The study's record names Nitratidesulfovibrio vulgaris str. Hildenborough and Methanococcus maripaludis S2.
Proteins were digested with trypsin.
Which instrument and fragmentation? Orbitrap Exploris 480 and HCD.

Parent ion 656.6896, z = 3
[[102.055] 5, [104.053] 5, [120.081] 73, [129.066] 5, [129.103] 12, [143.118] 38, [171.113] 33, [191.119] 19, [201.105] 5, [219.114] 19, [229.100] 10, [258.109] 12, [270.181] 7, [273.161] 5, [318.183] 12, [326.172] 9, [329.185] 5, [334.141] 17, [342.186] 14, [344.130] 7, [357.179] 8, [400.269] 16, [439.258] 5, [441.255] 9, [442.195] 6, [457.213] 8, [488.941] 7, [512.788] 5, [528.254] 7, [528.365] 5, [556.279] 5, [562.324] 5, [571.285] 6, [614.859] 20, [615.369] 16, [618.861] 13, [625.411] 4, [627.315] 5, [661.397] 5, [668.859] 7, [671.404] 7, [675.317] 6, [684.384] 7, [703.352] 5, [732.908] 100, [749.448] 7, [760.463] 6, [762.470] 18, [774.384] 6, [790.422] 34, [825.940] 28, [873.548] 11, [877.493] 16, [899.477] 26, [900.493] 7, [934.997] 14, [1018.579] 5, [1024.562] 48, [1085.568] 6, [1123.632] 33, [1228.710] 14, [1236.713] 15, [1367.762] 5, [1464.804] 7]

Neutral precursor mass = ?
Computed: 1967.047 Da. Method: (m/z − 1.00728) × 3.

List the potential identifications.
VAFADPMLVFDFSKPRK
Confidence: almost certain

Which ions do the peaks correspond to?
  104.053 imm(M)
  120.081 imm(F)
  129.103 y1-H2O
  143.118 a2
  171.113 b2
  191.119 int(AF-CO)
  201.105 int(PM-CO)
  219.114 int(AF)
  229.100 int(PM)
  318.183 b3
  334.141 int(FAD)
  342.186 int(PML)
  344.130 int(DPM)
  400.269 y3
  441.255 int(PMLV)
  457.213 int(DPML)
  512.788 y8++
  528.365 y4
  562.324 y9++
  618.861 y10++
  684.384 y11++
  703.352 int(PMLVFD)
  732.908 y12++
  762.470 y6
  790.422 y13++
  825.940 y14++
  877.493 y7
  899.477 y15++
  934.997 y16++
  1024.562 y8
  1123.632 y9
  1236.713 y10
  1367.762 y11
  1464.804 y12

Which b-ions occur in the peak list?
b2 and b3.

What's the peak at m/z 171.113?
The peak at m/z 171.113 is b2: the first 2 residues (VA), charge 1+.

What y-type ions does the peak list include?
y3, y4, y6, y7, y8, y9, y10, y11, y12, y13, y14, y15 and y16.